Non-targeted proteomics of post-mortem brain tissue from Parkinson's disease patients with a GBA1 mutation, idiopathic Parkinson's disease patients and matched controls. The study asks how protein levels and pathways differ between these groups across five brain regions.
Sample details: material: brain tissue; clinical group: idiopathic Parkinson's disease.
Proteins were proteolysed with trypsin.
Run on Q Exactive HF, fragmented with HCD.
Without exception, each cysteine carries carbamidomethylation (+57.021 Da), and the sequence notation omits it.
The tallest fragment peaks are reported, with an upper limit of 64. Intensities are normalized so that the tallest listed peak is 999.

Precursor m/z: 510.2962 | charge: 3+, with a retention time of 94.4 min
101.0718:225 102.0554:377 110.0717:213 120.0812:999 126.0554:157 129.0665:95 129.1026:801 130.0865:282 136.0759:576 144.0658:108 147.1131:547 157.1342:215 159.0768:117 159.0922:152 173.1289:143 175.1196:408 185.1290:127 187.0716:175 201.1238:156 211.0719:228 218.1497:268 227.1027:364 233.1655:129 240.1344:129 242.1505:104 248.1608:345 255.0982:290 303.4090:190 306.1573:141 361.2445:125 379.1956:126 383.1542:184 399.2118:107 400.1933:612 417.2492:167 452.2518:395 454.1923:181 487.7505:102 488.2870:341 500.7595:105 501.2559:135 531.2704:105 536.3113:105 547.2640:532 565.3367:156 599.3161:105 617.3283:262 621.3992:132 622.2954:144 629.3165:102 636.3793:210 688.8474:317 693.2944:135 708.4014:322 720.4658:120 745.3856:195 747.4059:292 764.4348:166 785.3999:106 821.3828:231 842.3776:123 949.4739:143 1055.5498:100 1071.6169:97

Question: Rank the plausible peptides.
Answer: ISEKHDVVFLITK
Probability correct: 0.99

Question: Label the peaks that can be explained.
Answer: 102.0554 Imm-E, 110.0717 Imm-H, 120.0812 Imm-F, 129.1026 y1-H2O, 130.0865 y1-NH3, 147.1131 y1, 173.1289 a2, 201.1238 b2, 248.1608 y2, 361.2445 y3, 536.3113 y9^2, 621.3992 y5, 708.4014 y12^2, 720.4658 y6, 1055.5498 b9, 1071.6169 y9

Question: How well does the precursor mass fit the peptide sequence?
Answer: +0.5 ppm, based on a calculated m/z of 510.2960.